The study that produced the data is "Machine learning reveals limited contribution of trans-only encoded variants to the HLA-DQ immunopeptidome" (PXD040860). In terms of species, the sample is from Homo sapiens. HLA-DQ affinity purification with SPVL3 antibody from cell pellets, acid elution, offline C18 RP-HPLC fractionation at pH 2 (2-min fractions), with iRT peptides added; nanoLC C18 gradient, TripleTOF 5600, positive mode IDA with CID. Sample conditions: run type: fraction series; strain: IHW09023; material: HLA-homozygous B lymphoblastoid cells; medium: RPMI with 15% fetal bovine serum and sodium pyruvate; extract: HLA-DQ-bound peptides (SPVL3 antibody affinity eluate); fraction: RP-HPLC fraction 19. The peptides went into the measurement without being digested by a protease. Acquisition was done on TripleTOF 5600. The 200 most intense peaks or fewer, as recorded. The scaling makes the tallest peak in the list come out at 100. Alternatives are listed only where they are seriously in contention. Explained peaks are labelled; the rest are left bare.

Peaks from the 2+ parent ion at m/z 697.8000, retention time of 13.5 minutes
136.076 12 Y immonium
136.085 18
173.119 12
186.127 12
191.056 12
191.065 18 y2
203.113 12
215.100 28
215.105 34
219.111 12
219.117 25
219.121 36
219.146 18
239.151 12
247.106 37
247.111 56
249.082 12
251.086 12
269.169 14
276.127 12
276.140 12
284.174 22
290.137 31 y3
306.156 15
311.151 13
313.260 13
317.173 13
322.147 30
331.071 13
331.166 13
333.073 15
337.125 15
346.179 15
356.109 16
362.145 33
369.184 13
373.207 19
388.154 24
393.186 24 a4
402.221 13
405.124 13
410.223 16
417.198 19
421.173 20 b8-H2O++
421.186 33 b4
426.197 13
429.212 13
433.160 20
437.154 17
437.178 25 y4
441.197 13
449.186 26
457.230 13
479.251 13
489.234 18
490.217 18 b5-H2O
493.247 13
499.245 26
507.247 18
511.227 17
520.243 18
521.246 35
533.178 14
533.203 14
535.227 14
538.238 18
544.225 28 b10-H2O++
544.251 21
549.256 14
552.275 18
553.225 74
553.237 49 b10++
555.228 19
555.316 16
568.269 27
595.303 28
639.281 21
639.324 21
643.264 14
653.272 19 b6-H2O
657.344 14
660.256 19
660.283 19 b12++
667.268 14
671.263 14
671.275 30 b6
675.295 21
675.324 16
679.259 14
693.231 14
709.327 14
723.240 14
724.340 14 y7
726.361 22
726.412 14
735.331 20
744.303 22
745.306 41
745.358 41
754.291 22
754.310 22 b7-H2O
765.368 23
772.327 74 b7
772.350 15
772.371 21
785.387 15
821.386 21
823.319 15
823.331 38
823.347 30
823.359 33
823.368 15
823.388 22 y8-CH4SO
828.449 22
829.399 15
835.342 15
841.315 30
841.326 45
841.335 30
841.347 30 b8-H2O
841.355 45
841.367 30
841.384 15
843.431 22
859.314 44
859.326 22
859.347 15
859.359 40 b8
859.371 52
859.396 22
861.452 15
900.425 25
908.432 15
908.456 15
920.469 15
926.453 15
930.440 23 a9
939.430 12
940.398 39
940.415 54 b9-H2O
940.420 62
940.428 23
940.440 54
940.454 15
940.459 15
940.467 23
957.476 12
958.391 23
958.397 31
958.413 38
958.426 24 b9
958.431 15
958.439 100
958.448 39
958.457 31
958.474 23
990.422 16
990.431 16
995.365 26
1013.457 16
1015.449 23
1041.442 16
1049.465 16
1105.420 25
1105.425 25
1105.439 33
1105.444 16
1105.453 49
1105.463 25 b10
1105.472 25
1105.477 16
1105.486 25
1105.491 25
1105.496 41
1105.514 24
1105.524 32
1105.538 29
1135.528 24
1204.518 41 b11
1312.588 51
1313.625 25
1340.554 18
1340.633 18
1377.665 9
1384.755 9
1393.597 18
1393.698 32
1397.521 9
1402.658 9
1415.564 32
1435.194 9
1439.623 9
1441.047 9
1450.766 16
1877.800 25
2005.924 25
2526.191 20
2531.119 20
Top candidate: DPAHSYTSVM(ox)VDG
Reliability: 0.99
Other candidates: none
Modified residues: oxidation on M10 | Formula: C58H87N15O23S | Monoisotopic mass: 1393.5820 Da | Mass error: +2.5 ppm | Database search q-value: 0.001 | From protein: Semaphorin-4D (SEMA4D, Q92854) | Protein positions: 159-171 | Taxon: Homo sapiens | Neutral mass: 1393.585 Da